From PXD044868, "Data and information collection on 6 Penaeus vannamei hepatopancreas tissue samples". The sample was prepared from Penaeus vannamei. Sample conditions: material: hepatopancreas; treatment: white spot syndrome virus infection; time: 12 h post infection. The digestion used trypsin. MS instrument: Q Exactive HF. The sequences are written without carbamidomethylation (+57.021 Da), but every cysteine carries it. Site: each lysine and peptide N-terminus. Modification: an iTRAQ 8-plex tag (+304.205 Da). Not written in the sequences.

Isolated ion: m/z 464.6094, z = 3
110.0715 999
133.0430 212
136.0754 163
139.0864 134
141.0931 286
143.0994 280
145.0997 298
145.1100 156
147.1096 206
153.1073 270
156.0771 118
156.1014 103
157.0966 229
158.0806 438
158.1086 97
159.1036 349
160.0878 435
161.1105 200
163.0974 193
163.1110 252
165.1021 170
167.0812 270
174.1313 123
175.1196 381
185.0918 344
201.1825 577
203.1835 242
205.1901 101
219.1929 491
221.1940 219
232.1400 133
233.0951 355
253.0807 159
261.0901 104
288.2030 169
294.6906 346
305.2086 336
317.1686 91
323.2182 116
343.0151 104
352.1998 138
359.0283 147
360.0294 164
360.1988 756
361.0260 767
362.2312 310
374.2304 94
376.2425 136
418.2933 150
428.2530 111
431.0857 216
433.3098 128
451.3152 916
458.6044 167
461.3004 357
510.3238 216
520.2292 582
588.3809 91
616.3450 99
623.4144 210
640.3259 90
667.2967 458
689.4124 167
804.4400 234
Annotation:
imm H 110.0715
y1+ 451.3152
b2+ 461.3004
y2++ 294.6906
whole tag 305.2086
b1+ 362.2312
b5+ 804.4400
b4+ 689.4124
precursor-H2O+++ 458.6044
y3++ 352.1998
a2+ 433.3098
y2+ 588.3809
Proposed peptide: GVLDDHK [firm, 98%]
Molecular formula: C47[13C]14H102N16[15N]2O18 | Error: +2.4 ppm | Matched intensity: 25% | Bond coverage: 5 of 6 | Protein's organism: Penaeus vannamei | Observed mass: 1390.806 Da | Residues the ladder does not order: L3-D4